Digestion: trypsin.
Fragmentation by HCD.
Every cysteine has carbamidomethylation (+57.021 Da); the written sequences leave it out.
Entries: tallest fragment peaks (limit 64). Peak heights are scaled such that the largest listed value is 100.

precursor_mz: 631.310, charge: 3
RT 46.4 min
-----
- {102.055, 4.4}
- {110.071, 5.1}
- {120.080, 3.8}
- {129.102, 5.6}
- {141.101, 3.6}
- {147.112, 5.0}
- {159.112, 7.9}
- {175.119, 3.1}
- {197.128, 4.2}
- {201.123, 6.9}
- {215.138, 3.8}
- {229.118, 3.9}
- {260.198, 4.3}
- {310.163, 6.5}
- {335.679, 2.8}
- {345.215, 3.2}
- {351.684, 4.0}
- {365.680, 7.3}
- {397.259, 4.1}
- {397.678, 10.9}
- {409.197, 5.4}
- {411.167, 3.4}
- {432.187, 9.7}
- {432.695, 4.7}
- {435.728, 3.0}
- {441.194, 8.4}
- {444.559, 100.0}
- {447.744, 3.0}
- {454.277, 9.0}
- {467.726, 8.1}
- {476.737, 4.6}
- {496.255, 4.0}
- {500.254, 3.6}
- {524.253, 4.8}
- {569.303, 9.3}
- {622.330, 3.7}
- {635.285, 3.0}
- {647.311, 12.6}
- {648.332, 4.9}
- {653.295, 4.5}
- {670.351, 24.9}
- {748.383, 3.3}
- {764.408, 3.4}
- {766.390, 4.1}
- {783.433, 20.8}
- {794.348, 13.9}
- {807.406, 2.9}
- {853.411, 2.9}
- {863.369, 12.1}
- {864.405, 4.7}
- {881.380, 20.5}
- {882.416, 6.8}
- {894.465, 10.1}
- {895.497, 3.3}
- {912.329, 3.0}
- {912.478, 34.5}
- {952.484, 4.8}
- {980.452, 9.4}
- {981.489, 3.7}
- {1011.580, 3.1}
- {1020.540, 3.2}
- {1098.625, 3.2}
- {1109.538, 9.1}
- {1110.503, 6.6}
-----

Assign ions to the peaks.
y1	147.11
y2	260.20
y3	397.26
y4	454.28
y5	569.30
y6	670.35
y6^2	335.68
y7	783.43
y8	912.48
b2	229.12
b5	647.31
b6	794.35
b6^2	397.68
b7	881.38
b7^2	441.19
b8	980.45
y1-H2O	129.10
y8-H2O	894.47
b7-H2O	863.37
b7-H2O^2	432.19
b15-H2O^2	864.41
a2	201.12
internal LT-H2O	197.13
internal LT	215.14
immonium E	102.06
immonium H	110.07
immonium F	120.08

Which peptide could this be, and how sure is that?
* DLRDFM[+15.9949]SVELTDGHIK	almost certain, 99%